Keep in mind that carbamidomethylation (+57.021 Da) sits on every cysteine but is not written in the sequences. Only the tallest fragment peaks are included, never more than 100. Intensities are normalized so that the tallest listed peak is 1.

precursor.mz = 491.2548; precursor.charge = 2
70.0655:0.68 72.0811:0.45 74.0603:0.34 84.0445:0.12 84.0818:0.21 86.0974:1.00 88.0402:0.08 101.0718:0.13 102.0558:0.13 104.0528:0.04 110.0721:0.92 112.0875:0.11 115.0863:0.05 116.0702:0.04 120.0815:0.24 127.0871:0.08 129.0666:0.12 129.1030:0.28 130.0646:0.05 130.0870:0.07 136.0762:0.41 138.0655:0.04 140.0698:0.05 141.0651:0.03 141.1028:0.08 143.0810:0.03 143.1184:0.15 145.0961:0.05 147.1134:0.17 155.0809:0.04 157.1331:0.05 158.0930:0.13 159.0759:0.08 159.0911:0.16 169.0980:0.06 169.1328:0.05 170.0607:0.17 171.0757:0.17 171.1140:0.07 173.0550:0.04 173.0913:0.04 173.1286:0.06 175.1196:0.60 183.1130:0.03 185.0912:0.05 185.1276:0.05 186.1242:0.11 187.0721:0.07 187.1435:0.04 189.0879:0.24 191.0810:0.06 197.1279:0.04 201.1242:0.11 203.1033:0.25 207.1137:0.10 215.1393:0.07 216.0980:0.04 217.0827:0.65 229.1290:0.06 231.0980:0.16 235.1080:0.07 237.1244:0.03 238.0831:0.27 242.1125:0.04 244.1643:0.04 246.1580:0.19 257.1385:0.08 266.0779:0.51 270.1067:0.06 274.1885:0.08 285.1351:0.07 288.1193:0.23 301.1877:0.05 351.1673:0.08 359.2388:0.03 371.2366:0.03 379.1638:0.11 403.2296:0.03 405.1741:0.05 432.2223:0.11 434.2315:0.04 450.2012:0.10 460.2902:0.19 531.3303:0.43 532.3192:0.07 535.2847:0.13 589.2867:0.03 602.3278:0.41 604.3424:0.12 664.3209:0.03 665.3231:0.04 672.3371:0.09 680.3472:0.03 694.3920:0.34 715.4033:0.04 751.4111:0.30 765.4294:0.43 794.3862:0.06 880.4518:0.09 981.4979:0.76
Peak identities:
* 175.1196 = y1 +R
* 246.1580 = y2 +A
* 359.2388 = y3 +L
* 460.2902 = y4 +T
* 531.3303 = y5 +A
* 694.3920 = y6 +Y
* 765.4294 = y7 +A
* 880.4518 = y8 +D
* 217.0827 = b2 +TD
* 288.1193 = b3 +A
* 158.0930 = y1-NH3
* 229.1290 = y2-NH3
* 432.2223 = y8-NH3++
* 270.1067 = b3-H2O
* 74.0603 = a1
* 189.0879 = a2
* 981.4979 = p
* 86.0974 = immonium L/I
* 88.0402 = immonium D
* 112.0875 = immonium R-NH3
* 136.0762 = immonium Y
Rank 1: TDAYATLAR 99%
Mods: none; Calculated monoisotopic mass: 980.4927 Da; Precursor error: +2.4 ppm; Explained intensity: 41%; Bonds covered: 8 of 8; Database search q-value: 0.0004; Protein: Carbon-nitrogen hydrolase (SRIMR7_28125, A0ABY3Z6S5); Location: 182-190; Species: Streptomyces rimosus; Precursor neutral mass: 980.495 Da; Order taken from the database: none

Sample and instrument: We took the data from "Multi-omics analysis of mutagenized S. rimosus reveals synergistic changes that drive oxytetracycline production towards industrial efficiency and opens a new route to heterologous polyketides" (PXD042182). The origin of the sample is Streptomyces rimosus subsp. rimosus. Conditions of this sample: material: cells. Digestion protease: trypsin. Run on Q Exactive HF. Fragment peaks have been charge-reduced to 1+ wherever their charge could be determined.